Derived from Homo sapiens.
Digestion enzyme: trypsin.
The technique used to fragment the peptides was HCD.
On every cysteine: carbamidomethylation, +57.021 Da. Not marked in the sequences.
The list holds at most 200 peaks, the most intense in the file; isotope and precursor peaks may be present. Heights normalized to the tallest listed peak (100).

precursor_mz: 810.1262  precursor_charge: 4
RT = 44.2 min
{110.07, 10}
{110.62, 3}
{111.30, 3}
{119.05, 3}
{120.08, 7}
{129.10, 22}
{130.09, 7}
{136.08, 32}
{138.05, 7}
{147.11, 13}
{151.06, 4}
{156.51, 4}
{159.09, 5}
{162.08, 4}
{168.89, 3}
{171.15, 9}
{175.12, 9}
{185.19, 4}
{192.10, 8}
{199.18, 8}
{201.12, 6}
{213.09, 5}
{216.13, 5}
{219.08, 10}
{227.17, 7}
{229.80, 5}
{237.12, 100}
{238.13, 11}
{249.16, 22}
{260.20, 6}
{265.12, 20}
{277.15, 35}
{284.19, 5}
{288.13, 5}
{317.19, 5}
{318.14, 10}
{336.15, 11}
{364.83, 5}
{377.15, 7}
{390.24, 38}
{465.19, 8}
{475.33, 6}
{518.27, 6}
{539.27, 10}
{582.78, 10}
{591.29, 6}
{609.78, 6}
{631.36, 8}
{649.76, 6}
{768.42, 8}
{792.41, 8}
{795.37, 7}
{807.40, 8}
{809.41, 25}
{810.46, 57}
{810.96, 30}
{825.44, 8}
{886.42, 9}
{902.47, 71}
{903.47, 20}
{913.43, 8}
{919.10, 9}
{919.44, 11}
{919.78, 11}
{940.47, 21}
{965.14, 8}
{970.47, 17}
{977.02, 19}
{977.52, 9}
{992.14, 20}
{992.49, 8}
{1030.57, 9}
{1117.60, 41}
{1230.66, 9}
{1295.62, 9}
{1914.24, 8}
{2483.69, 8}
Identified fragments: 147.11 -> y1, 260.20 -> y2, 631.36 -> y5, 768.42 -> y6, 825.44 -> y7, 940.47 -> y8, 539.27 -> y9^2, 582.78 -> y10^2, 919.10 -> y26^3, 265.12 -> b2, 336.15 -> b3, 129.10 -> y1-H2O, 130.09 -> y1-NH3, 318.14 -> b3-H2O, 237.12 -> a2, 110.07 -> imm H, 136.08 -> imm Y, 238.13 -> a2 13C, 919.44 -> y26^3 13C, 919.78 -> y26^3 13C2
Leading candidate: TYAM[Oxidation]VSSHSAGHSLASELVESHDGHEEIIK
Estimated confidence: 0.90
PTMs: oxidation on M4 | Precursor mass error: -8.9 ppm | Share of listed intensity explained: 33% | Backbone bonds with an ion: 11 of 29 | Protein match: Tuftelin (TUFT1, Q9NNX1) | Location: 50-79 | Taxon: Homo sapiens | Precursor neutral mass: 3236.476 Da